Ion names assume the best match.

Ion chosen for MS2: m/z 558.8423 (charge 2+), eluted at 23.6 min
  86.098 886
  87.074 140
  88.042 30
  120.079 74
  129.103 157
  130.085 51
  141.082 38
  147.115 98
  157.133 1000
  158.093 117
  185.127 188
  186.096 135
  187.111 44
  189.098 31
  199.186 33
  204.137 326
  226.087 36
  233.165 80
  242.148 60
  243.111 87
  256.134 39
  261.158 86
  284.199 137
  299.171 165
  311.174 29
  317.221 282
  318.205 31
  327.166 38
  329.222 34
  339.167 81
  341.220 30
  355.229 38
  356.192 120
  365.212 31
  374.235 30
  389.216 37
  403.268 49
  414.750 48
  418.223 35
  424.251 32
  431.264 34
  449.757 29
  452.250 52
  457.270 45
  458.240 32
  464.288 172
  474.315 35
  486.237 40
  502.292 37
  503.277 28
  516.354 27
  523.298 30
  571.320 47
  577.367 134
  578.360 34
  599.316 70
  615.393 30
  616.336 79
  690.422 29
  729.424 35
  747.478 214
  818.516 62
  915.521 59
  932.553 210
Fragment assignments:
147.12 → y1+
204.14 → y2+
317.22 → y3+
464.29 → y4+
577.37 → y5+
747.48 → y7+
374.24 → y7++
818.52 → y8+
932.55 → y9+
185.13 → b2+
299.17 → b3+
129.10 → y1-H2O+
130.09 → y1-NH3+
187.11 → y2-NH3+
915.52 → y9-NH3+
523.30 → b6-NH3+
157.13 → a2+
233.17 → internal-LF-CO
242.15 → internal-AGL
243.11 → internal-NAG
261.16 → internal-LF
284.20 → internal-GLL
355.23 → internal-AGLL
356.19 → internal-INAG
431.26 → internal-GLLF
86.10 → imm(L/I)
120.08 → imm(F)
First choice: AINAGLLFIGK (99%)
Matched intensity: 74% | Bonds covered: 8 of 10 | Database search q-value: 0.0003 | From protein: Phosphotransferase (LOC551005, A0A7M7LLV0) | Residues: 335-345 | Residues the ladder does not order: A1-I2, G5-L6

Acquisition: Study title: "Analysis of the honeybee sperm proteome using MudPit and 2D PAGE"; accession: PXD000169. The origin of the sample is Apis mellifera. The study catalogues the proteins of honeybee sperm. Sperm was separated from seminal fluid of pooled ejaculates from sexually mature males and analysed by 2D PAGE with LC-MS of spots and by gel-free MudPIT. Recorded for this sample: material: sperm; time: adult male, 2-3 weeks after emergence; method: MudPIT, strong cation exchange then C18, Agilent QTOF. The digest was prepared with trypsin.